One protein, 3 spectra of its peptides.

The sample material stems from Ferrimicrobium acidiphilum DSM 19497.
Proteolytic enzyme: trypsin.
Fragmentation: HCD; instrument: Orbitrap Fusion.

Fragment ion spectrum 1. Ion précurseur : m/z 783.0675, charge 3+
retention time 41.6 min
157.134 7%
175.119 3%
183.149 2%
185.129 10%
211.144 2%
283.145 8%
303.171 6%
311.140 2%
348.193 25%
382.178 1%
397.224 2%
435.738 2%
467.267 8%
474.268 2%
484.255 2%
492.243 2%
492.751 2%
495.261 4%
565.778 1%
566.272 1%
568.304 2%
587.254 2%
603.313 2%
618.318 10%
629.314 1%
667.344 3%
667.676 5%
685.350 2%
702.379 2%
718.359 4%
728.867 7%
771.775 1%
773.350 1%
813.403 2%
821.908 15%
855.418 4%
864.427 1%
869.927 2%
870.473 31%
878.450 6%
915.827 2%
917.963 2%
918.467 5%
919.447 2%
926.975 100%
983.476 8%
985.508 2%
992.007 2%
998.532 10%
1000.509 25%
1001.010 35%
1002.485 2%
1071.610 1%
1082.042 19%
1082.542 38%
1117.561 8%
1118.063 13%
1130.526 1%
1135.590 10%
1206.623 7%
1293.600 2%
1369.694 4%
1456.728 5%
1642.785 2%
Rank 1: LAYFPLWSYAHQPAVELADR
Assignment confidence: 99%
Fragment matches: 926.975 -> y16(2+), 1082.542 -> y18(2+) isotope, 1001.010 -> y17(2+) isotope, 870.473 -> y8, 348.193 -> b3, 1000.509 -> y17(2+), 1082.042 -> y18(2+), 821.908 -> y14(2+), 1118.063 -> y19(2+) isotope, 1135.590 -> y10, 185.129 -> b2, 998.532 -> y9, 467.267 -> a4, 283.145 -> internal YF-CO, 1117.561 -> y19(2+), 728.867 -> y13(2+), 157.134 -> a2, 1206.623 -> y11, 878.450 -> y15(2+), 918.467 -> y16-NH3(2+), 667.676 -> y17(3+) isotope, 1456.728 -> y13, 1369.694 -> y12, 718.359 -> internal PLWSYA, 495.261 -> b4, 667.344 -> y17(3+), 175.119 -> y1, 685.350 -> y12(2+), 992.007 -> y17-NH3(2+), 603.313 -> y5, 474.268 -> y4, 183.149 -> internal PL-CO, 702.379 -> y6, 311.140 -> internal YF, 484.255 -> internal PLWS, 917.963 -> y16-H2O(2+), 435.738 -> y8(2+), 985.508 -> b17-NH3(2+), 211.144 -> internal PL, 397.224 -> internal PLW, 869.927 -> y15-NH3(2+), 568.304 -> y10(2+), 382.178 -> internal AYF, 864.427 -> b15-NH3(2+)

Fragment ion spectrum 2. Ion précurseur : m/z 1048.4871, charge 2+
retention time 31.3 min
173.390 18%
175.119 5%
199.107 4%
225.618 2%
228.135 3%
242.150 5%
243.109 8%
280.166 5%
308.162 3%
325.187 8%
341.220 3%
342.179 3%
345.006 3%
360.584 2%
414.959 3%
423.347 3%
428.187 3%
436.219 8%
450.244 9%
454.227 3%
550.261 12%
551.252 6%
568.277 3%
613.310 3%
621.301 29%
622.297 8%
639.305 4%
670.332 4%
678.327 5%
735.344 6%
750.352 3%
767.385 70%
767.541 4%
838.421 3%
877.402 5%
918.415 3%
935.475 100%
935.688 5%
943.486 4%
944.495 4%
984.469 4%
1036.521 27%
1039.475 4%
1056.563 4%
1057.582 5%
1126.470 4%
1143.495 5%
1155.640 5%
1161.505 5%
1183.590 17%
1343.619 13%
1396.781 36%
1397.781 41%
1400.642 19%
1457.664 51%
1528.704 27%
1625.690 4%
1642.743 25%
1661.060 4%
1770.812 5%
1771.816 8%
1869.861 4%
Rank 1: EPVQNAGGC(cam)FTPAPGYFQR
Assignment confidence: 99%
Fragment matches: 935.475 -> y8, 767.385 -> y6, 1457.664 -> y13, 621.301 -> b6-H2O, 1036.521 -> y9, 1528.704 -> y14, 1642.743 -> y15, 1400.642 -> y12, 1183.590 -> y10, 1343.619 -> y11, 550.261 -> b5-H2O, 450.244 -> y3, 325.187 -> internal PVQ, 243.109 -> internal QN, 436.219 -> b4-H2O, 1771.816 -> y16 isotope, 735.344 -> b8-H2O, 551.252 -> b5-NH3, 1161.505 -> b11, 175.119 -> y1, 1143.495 -> b11-H2O, 1770.812 -> y16, 678.327 -> b7-H2O, 670.332 -> y5, 199.107 -> a2, 1039.475 -> p-H2O(2+), 1869.861 -> y17, 639.305 -> b6, 454.227 -> b4, 838.421 -> y7, 613.310 -> y4, 750.352 -> y6-NH3, 342.179 -> internal VQN, 568.277 -> b5, 308.162 -> b3-H2O, 228.135 -> internal VQ

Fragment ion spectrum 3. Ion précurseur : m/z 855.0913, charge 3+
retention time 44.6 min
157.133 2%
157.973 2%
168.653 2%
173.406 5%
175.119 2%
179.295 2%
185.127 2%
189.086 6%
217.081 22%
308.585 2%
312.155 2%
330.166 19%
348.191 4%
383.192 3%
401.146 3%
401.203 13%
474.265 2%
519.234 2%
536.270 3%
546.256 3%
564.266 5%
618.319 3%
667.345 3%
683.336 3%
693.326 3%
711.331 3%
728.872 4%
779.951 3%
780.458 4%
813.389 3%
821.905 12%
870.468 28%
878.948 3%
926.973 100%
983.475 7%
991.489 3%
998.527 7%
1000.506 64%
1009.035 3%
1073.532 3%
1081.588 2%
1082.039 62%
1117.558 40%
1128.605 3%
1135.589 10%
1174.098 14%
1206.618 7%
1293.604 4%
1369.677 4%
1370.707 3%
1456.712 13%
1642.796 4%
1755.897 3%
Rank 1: SELAYFPLWSYAHQPAVELADR
Assignment confidence: 99%
Fragment matches: 926.973 -> y16(2+), 1000.506 -> y17(2+), 1082.039 -> y18(2+), 1117.558 -> y19(2+), 870.468 -> y8, 217.081 -> b2, 330.166 -> b3, 1174.098 -> y20(2+), 401.203 -> b4, 1456.712 -> y13, 821.905 -> y14(2+), 1135.589 -> y10, 1206.618 -> y11, 998.527 -> y9, 189.086 -> a2, 564.266 -> b5, 348.191 -> internal LAY, 1369.677 -> y12, 728.872 -> y13(2+), 1642.796 -> y14, 383.192 -> b4-H2O, 693.326 -> b6-H2O, 1755.897 -> y15, 813.389 -> y14-NH3(2+), 991.489 -> y17-H2O(2+), 711.331 -> b6, 536.270 -> a5, 546.256 -> b5-H2O, 683.336 -> a6, 1073.532 -> y18-NH3(2+), 175.119 -> y1, 474.265 -> y4, 185.127 -> internal LA, 157.133 -> internal LA-CO, 312.155 -> b3-H2O

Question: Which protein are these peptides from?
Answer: L-lysine--8-amino-7-oxononanoate transaminase (bioK1, A0A0D8FYE0).

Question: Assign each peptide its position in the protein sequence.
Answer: SELAYFPLWSYAHQPAVELADR (76-97), LAYFPLWSYAHQPAVELADR (78-97), EPVQNAGGCFTPAPGYFQR (221-239).

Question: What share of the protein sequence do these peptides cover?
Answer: 41 of the 453 residues, or 9%.